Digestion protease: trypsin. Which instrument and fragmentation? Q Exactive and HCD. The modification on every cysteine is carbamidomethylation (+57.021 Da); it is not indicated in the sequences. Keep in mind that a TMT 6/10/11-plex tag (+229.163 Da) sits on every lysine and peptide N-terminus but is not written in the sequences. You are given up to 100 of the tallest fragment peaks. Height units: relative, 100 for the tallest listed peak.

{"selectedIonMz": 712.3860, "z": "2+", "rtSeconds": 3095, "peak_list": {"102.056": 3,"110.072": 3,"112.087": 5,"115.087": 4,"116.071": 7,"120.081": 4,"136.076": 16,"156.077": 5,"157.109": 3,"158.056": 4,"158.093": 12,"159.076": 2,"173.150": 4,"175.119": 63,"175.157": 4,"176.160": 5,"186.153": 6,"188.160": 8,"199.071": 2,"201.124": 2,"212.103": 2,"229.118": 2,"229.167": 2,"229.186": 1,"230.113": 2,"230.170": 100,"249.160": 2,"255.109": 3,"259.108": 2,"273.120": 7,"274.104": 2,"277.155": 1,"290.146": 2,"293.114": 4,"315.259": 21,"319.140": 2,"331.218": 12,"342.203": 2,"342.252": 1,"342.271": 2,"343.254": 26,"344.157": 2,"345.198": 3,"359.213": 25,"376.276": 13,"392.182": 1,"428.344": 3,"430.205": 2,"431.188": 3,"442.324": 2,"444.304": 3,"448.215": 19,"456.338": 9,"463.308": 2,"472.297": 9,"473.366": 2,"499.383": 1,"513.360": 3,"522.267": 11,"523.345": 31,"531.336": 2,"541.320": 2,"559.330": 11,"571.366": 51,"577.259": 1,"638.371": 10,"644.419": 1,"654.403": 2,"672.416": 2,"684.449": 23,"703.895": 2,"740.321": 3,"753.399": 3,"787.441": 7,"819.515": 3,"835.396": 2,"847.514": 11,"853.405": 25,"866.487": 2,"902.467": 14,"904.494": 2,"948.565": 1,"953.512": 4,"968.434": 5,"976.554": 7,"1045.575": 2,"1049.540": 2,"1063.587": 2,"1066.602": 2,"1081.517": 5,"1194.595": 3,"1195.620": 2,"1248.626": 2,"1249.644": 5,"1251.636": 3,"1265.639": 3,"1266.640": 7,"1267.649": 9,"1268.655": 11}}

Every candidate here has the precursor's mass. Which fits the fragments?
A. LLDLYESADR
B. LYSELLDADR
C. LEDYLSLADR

Best fit: A

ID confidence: firm
Fragment matches:
- cleaved tag, 230.170
- y1, 175.119
- b3, 571.366
- b1, 343.254
- y7, 853.405
- b4, 684.449
- a1, 315.259
- y4, 448.215
- immonium Y, 136.076
- y1-17, 158.093
- b5, 847.514
- b2, 456.338
- y2-17, 273.120
- b6, 976.554
- y9, 1081.517
- immonium R-17, 112.087
- y8, 968.434
- b9, 1249.644
- YE internal, 293.114
- immonium E, 102.056
- a5, 819.515
- a2, 428.344
- y6, 740.321
- y4-17, 431.188
- y1-18, 157.109
- SA internal, 159.076
- y3-17, 344.157
- b7, 1063.587
- SAD internal, 274.104
- b7-18, 1045.575
- y7-18, 835.396
- y4-18, 430.205
- LY-28 internal, 249.160
- LD-28 internal, 201.124
- LD internal, 229.118
- LDL internal, 342.203
- y2, 290.146
- a6, 948.565
- LY internal, 277.155
- y5, 577.259
- DLY internal, 392.182